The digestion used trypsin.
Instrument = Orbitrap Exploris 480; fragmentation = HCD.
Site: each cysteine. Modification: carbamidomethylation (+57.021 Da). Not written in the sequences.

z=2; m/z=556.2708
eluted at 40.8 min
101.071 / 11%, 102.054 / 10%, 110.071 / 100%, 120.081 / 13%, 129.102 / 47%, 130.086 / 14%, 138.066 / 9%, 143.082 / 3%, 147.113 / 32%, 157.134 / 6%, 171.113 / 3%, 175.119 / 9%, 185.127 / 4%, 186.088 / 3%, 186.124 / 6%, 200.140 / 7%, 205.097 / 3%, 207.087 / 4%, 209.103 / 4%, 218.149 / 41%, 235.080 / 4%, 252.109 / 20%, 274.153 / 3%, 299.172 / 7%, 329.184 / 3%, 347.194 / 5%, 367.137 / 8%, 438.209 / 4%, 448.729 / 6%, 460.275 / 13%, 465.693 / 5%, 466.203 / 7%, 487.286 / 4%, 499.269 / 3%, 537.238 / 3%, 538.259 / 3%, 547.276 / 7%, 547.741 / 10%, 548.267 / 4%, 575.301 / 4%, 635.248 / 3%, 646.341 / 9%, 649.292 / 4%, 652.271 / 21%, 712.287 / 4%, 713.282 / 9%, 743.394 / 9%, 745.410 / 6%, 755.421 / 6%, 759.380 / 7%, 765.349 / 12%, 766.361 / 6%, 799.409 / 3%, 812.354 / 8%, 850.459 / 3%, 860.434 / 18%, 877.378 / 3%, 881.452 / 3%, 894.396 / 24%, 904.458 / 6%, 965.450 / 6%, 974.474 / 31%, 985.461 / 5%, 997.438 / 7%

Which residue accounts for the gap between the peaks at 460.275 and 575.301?
The residue mass of aspartate (D) is 115.027, which matches the gap of 115.026.

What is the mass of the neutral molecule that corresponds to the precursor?
Neutral mass: 1110.527 Da; formula: (m/z − 1.00728) × 2.

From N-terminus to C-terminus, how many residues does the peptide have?
Residues: 10.

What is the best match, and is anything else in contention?
HNDVADLEAK [99%]

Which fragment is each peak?
ion	m/z
Imm-E	102.05
Imm-H	110.07
y1-H2O	129.10
y1-NH3	130.09
y1	147.11
VA internal	171.11
y2-H2O	200.14
y2	218.15
b2-NH3	235.08
b2	252.11
y3-H2O	329.18
y3	347.19
b3	367.14
a4	438.21
y4	460.28
b4	466.20
b5	537.24
parent-H2O^2+	547.28
y5	575.30
b6-NH3	635.25
y6	646.34
b6	652.27
y7	745.41
b7	765.35
y8	860.43
b8-NH3	877.38
b8	894.40
y9	974.47

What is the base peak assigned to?
m/z 110.071 is labelled Imm-H, which refers to the immonium ion of histidine.